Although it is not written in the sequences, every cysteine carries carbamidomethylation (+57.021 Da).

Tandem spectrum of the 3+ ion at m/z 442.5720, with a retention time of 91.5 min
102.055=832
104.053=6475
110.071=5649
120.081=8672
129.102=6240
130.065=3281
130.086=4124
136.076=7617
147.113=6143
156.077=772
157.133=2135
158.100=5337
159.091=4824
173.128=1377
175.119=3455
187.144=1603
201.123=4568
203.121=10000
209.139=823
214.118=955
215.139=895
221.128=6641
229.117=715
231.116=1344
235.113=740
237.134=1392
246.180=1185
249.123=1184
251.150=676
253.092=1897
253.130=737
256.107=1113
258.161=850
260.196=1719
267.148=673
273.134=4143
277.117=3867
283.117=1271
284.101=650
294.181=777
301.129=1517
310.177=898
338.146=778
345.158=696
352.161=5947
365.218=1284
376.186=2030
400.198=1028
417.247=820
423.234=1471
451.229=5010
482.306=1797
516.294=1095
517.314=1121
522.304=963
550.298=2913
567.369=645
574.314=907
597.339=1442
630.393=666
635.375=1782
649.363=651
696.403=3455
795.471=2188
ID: MVNWVVDHVVK
Posterior probability: 99%
PTMs: none
Elemental formula: C61H96N16O15S
Bonds covered: 9 of 10
Taxon: Schistosoma mansoni
Observed mass: 1324.694 Da
Peptide ends: one end was not made by the enzyme
Residues the ladder does not order: M1-V2
Fragment ions:
102.055=832 none
104.053=6475 imm(M)
110.071=5649 imm(H)
120.081=8672 none
129.102=6240 y1-18
130.065=3281 none
130.086=4124 y1-17
136.076=7617 none
147.113=6143 y1
156.077=772 none
157.133=2135 none
158.100=5337 none
159.091=4824 imm(W)
173.128=1377 y3^2+
175.119=3455 none
187.144=1603 none
201.123=4568 none
203.121=10000 a2
209.139=823 none
214.118=955 none
215.139=895 none
221.128=6641 none
229.117=715 none
231.116=1344 b2
235.113=740 none
237.134=1392 none
246.180=1185 y2
249.123=1184 none
251.150=676 none
253.092=1897 none
253.130=737 none
256.107=1113 none
258.161=850 none
260.196=1719 none
267.148=673 none
273.134=4143 none
277.117=3867 none
283.117=1271 none
284.101=650 none
294.181=777 none
301.129=1517 none
310.177=898 none
338.146=778 none
345.158=696 b3
352.161=5947 internal VDH
365.218=1284 none
376.186=2030 none
400.198=1028 internal VNW
417.247=820 none
423.234=1471 none
451.229=5010 internal VVDH
482.306=1797 y4
516.294=1095 none
517.314=1121 none
522.304=963 none
550.298=2913 none
567.369=645 none
574.314=907 none
597.339=1442 y5
630.393=666 none
635.375=1782 none
649.363=651 none
696.403=3455 y6
795.471=2188 y7

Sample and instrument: organism=Schistosoma mansoni. Sample conditions: material: male head; time: adult, 45 days after mouse infection; sex: male. Proteolysis: trypsin.